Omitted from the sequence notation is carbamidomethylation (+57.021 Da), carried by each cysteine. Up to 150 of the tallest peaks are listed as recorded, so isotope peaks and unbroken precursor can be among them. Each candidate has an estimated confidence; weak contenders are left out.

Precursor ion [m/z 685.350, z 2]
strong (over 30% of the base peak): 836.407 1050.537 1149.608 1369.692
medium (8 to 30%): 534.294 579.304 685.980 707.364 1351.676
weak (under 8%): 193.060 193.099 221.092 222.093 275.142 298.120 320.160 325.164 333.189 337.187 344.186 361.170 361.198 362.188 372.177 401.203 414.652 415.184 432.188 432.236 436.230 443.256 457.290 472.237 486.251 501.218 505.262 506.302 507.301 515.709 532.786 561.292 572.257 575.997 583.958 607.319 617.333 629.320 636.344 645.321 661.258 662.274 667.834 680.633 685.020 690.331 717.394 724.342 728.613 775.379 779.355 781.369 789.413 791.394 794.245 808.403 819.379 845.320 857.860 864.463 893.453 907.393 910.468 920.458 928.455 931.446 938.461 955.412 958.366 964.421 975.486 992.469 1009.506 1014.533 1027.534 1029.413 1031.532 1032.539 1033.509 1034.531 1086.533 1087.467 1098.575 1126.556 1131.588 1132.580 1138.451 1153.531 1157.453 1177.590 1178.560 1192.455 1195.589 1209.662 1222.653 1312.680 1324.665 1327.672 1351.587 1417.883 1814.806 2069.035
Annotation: y_2 +WR 361.198 | y_3 +A 432.236 | y_4 +F 579.304 | y_5 +Q 707.364 | y_6 +E 836.407 | y_7 +K[+86.0368] 1050.537 | y_8 +V 1149.608 | y_9 +Y 1312.680 | b_2 +GY 221.092 | b_3 +V 320.160 | b_4 +K[+86.0368] 534.294 | b_6 +EQ 791.394 | b_7 +F 938.461 | b_8 +A 1009.506 | b_9 +W 1195.589 | y_4-H2O 561.292 | y_5-NH3 690.331 | y_6-NH3 819.379 | y_7-NH3 1033.509 | y_8-H2O 1131.588 | b_5-H2O 645.321 | b_7-H2O 920.458 | b_8-NH3 992.469 | b_9-NH3 1178.560 | a_2 193.099 | a_4 506.302 | a_7 910.468 | p 1369.692 | b_2 iso1 222.093
Peptide call: GYVK[+86.0368]EQFAWR
Confidence: probable, 90%
Modifications: hydroxyisobutyrylation on K4; Elemental formula: C65H92N16O17; Share of listed intensity explained: 80%; Bond coverage: 9 of 9; Measured neutral mass: 1368.685 Da

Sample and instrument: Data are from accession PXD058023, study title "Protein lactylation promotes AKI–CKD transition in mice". Organism(s): Mus musculus. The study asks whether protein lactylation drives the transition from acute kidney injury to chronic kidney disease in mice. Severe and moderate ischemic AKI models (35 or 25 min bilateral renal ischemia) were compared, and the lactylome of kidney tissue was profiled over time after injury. Sample conditions: material: kidney. The peptides result from digestion with trypsin. The instrument used was timsTOF Pro. Processing: isotope clusters collapsed and converted to charge 1; other peaks left as measured.